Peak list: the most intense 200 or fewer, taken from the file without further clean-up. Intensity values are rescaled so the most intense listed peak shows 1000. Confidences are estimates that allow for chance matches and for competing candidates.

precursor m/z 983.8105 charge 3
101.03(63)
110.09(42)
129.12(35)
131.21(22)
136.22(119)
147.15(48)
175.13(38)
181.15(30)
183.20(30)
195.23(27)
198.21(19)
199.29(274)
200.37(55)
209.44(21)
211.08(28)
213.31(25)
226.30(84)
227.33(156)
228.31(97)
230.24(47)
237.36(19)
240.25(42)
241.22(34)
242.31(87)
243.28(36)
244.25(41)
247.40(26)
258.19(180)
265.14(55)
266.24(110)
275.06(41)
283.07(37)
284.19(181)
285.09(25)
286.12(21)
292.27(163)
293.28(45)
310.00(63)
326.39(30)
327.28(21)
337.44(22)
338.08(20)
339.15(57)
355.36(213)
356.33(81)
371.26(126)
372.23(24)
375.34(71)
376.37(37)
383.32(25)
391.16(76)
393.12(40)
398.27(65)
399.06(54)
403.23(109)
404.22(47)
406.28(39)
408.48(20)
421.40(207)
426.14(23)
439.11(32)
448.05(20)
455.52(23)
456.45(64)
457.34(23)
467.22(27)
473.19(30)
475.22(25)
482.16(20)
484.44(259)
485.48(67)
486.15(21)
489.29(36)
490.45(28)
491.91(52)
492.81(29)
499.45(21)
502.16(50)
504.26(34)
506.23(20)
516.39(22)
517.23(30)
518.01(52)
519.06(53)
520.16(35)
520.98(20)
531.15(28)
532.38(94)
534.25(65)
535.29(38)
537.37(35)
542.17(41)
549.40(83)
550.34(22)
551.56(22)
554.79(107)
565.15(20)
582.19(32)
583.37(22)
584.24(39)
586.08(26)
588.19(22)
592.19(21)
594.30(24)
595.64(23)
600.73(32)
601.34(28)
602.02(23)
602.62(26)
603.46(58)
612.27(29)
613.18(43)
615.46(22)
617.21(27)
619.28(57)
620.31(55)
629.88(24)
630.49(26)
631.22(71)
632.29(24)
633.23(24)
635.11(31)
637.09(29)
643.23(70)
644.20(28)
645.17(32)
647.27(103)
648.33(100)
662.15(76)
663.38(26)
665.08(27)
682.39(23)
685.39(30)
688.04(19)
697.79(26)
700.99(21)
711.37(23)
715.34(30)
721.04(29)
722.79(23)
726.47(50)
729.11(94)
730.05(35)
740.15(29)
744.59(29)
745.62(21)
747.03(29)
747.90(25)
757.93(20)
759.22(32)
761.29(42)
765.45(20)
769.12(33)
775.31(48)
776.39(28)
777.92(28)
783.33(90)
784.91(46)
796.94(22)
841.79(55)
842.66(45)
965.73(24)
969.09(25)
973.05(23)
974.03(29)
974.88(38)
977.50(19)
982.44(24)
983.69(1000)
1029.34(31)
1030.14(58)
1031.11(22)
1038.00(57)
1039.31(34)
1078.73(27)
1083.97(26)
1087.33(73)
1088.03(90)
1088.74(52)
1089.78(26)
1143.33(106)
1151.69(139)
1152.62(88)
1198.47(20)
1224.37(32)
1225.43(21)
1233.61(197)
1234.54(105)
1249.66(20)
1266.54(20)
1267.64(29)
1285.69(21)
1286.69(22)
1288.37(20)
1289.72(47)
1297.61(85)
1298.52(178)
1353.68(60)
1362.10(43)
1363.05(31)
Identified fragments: [(147.15, "y1 +K"), (284.19, "y2 +H"), (383.32, "y3 +V"), (726.47, "y6 +NQT"), (783.33, "y7 +G"), (1285.69, "y12"), (700.99, "y13^2 +D"), (974.03, "y18^2"), (1151.69, "y21^2 +QVQ"), (1297.61, "y23^2 +EY"), (227.33, "b2 +IL"), (355.36, "b3 +Q"), (266.24, "y2-H2O"), (765.45, "y7-H2O"), (1249.66, "b10-NH3"), (199.29, "a2"), (484.44, "y4 or b4"), (110.09, "imm H"), (136.22, "imm Y")]
Proposed sequence: ILQEYQVQYTPQGDSDDGKGNQTVHK at M+1
Est. probability: 0.45
Alternatives: ILQ[Deamidated]EYQVQYTPQGDSDDGKGNQTVHK - 0.40; anything else - 0.15
Organism: Mus musculus; Neutral mass: 2948.410 Da (M+1 peak)

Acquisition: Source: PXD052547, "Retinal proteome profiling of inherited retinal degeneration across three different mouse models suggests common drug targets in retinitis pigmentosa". The sample analysed here came from Mus musculus. The study profiles the retinal proteome of three inherited retinal degeneration mouse models (rd10, RhoP23H/WT and Rpe65 knockout) against age- and sex-matched wild-type mice to find shared disease pathways and drug targets in retinitis pigmentosa. Cohorts were raised at two institutions and measured in three facilities with data-dependent or data-independent acquisition. The runs here are P23H heterozygous retinas from one data-dependent acquisition cohort. Experimental condition: material: retina; genotype: RhoP23H/WT heterozygous; health: retinitis pigmentosa model (autosomal dominant). Protease used: trypsin. Data were collected with HCD fragmentation on Orbitrap Fusion Lumos. Fragment tolerance: 0.5 m/z.